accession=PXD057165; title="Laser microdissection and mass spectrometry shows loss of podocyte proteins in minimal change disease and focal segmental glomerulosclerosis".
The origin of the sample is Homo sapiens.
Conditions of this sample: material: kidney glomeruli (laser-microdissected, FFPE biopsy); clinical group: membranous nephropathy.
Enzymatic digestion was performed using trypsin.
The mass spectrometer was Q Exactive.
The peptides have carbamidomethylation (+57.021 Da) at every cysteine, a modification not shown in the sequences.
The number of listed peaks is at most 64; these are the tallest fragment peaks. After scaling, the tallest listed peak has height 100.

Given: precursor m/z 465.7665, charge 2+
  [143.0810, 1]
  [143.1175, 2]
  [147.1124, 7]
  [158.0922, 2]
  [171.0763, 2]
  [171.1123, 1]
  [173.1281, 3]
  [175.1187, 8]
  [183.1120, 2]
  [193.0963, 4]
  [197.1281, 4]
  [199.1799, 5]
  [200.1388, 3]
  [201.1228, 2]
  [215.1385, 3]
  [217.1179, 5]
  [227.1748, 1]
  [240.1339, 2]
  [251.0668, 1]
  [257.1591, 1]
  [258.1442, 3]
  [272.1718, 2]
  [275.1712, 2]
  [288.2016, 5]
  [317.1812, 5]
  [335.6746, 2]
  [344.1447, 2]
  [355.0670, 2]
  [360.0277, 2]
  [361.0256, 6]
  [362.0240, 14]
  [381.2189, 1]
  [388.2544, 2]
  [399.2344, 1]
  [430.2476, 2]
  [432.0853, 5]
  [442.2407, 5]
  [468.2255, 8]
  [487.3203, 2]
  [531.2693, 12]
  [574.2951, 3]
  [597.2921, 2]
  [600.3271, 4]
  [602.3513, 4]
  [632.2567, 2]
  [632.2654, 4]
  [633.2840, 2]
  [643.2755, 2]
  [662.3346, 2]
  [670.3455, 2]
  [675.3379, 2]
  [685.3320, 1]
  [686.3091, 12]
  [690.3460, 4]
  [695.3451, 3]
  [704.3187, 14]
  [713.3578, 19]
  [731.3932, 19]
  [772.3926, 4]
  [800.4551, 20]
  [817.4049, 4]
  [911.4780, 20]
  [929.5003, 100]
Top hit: AKEDVLQK (prob. 90%)
Modifications: none
Mass error: +0.3 ppm
Intensity explained: 12%
Cleavages seen: 7 of 7
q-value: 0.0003
Protein: Utrophin (UTRN, P46939)
Protein's organism: Homo sapiens
Measured neutral mass: 929.518 Da
Stretches of unproven order: none
Explained peaks:
y6	731.3932
y1	147.1124
y5	602.3513
y2-NH3	258.1442
b2	200.1388
y2	275.1712
y3	388.2544
y7²⁺	430.2476
y4	487.3203
b2-NH3	183.1120
y2-H2O	257.1591